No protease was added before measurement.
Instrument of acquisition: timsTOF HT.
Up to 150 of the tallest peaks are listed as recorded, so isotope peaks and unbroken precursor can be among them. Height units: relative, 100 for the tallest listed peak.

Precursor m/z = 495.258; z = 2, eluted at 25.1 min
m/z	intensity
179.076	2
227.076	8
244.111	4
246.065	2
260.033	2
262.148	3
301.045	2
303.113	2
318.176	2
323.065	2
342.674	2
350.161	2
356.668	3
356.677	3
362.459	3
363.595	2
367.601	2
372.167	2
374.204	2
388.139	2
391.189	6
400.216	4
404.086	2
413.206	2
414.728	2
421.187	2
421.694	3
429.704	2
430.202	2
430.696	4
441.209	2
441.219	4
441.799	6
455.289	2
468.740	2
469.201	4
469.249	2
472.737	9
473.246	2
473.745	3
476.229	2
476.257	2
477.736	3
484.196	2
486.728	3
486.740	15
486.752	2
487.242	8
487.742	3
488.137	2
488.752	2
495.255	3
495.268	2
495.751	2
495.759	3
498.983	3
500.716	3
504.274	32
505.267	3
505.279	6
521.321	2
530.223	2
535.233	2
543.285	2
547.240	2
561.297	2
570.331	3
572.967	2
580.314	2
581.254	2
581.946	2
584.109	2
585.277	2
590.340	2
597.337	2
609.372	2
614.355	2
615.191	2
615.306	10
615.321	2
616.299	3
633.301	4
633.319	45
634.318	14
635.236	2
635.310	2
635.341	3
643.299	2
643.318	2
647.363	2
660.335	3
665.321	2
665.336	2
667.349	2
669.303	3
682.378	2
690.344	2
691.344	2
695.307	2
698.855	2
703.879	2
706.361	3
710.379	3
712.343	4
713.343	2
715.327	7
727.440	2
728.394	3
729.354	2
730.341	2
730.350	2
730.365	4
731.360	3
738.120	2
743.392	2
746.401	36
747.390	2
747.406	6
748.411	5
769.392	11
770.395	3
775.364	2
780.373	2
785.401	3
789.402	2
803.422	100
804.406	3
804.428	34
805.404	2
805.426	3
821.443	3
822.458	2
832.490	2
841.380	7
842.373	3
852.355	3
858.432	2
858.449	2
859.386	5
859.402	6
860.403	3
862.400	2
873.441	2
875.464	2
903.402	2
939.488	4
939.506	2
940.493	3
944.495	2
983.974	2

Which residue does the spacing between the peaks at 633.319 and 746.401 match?
Observed 113.082, residue mass 113.084, matched to leucine or isoleucine (L/I).

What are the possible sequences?
#1 WGIESREL - confident

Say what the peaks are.
* 244.11 = b2+
* 356.68 = b6-NH3++
* 400.22 = y3-NH3+
* 421.19 = b7-NH3++
* 429.70 = b7++
* 430.20 = b7++ 13C
* 486.74 = precursor-NH3++
* 487.24 = precursor-NH3++ 13C
* 487.74 = precursor-NH3++ 13C2
* 495.26 = precursor++
* 504.27 = y4+
* 505.28 = y4+ 13C
* 615.31 = y5-H2O+
* 616.30 = y5-NH3+
* 633.32 = y5+
* 634.32 = y5+ 13C
* 712.34 = b6-NH3+
* 713.34 = b6-NH3+ 13C
* 728.39 = y6-H2O+
* 729.35 = b6+
* 746.40 = y6+
* 747.41 = y6+ 13C
* 748.41 = y6+ 13C2
* 785.40 = y7-H2O+
* 803.42 = y7+
* 804.43 = y7+ 13C
* 805.43 = y7+ 13C2
* 841.38 = b7-NH3+

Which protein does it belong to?
Caspase recruitment domain-containing protein 19 (Card19, Q9D1I2), residues 111 to 118.

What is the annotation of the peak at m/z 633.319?
The ion at m/z 633.319 is y5+, corresponding to the last 5 residues (ESREL), charge 1+.